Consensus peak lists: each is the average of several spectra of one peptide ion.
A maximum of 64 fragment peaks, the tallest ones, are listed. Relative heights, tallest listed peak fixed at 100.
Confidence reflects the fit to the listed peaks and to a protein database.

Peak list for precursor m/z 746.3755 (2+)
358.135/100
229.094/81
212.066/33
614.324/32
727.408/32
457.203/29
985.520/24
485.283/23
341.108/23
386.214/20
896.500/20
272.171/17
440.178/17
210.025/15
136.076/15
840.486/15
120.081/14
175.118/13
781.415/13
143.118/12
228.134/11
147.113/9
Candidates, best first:
1. NNEVY[Dioxidation]LIEVNPR: 0.99
Chemical formula: C64H102N18O23
Theoretical neutral mass: 1490.7365 Da
Explained intensity: 79%
Cleavages seen: 10 of 11
Protein's organism: Escherichia coli
Order not fixed by the main ion series: none
Assignments: imm Y (136.076), y1 (175.118), b2-NH3 (212.066), b2 (229.094), y2 (272.171), b3-NH3 (341.108), b3 (358.135), y3 (386.214), b4-NH3 (440.178), b4 (457.203), y4 (485.283), y5 (614.324), y6 (727.408), y7 (840.486)

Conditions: Sampled organism(s): Escherichia coli. Fragmentation by HCD.